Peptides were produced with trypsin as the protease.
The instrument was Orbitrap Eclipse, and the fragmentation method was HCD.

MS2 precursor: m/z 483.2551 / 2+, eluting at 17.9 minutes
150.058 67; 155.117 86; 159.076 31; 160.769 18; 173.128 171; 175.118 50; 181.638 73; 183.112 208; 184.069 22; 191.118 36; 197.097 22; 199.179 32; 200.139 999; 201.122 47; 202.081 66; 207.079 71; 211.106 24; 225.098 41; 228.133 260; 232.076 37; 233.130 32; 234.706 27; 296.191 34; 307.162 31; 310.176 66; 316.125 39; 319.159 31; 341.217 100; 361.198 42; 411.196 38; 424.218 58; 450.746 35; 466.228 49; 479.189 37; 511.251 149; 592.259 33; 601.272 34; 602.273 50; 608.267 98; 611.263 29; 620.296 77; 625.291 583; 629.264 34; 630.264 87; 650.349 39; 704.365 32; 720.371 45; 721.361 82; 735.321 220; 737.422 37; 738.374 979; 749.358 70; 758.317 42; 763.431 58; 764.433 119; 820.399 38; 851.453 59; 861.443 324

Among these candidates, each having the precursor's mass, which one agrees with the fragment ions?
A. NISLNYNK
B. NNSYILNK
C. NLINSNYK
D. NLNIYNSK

Answer C: NLINSNYK. Number of matched b and y ions: 4 for A, 4 for B, 8 for C and 4 for D.

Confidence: 0.99
Identified fragments: 310.176 (y2) | 424.218 (y3) | 511.251 (y4) | 625.291 (y5) | 738.374 (y6) | 851.453 (y7) | 228.133 (b2) | 341.217 (b3) | 608.267 (y5-17) | 720.371 (y6-18) | 211.106 (b2-17) | 200.139 (a2) | 202.081 (int NS) | 316.125 (int NSN) | 479.189 (int NSNY)